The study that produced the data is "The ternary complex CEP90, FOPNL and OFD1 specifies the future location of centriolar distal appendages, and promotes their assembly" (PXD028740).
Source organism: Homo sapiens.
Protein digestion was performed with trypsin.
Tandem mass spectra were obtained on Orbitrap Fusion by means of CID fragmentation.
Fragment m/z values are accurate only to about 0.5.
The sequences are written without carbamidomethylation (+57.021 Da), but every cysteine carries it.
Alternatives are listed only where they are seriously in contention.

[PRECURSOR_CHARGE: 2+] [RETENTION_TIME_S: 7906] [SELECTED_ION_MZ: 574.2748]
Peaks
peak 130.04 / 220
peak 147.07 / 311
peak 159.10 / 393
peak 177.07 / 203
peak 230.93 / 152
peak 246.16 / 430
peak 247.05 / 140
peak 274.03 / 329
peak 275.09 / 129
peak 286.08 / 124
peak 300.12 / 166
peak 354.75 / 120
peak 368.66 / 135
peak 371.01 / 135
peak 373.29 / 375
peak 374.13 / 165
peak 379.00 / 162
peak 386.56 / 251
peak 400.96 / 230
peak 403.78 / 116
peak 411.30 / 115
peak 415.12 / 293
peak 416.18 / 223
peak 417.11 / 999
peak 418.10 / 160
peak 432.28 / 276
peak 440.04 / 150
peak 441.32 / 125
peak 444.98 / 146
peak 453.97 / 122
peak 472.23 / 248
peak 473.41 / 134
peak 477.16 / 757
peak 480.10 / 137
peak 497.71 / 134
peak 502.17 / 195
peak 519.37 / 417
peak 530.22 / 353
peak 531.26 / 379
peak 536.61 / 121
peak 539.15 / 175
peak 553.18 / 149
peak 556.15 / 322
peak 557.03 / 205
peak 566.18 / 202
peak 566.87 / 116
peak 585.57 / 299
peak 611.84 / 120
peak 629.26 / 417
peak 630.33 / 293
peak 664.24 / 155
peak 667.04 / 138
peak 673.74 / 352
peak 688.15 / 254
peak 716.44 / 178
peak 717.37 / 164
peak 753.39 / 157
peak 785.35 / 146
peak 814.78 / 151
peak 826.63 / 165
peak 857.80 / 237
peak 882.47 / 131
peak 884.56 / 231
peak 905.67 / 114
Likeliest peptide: DDWLVSWVQ, 99%
Modified residues: none; Calculated mass: 1146.5346 Da; Precursor mass error: +0.4 ppm; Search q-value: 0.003; Source protein: DNA-dependent protein kinase catalytic subunit (PRKDC, P78527); Residues: 3270-3278; Taxon: Homo sapiens; Precursor neutral mass: 1146.535 Da; Cleavage: one end was not made by the enzyme; Order taken from the database: none
Peak identities: 147.07 y1, 246.16 y2, 432.28 y3, 519.37 y4, 230.93 b2, 417.11 b3, 530.22 b4, 629.26 b5, 716.44 b6, 130.04 y1-NH3, 159.10 imm. W, 418.10 b3 M+1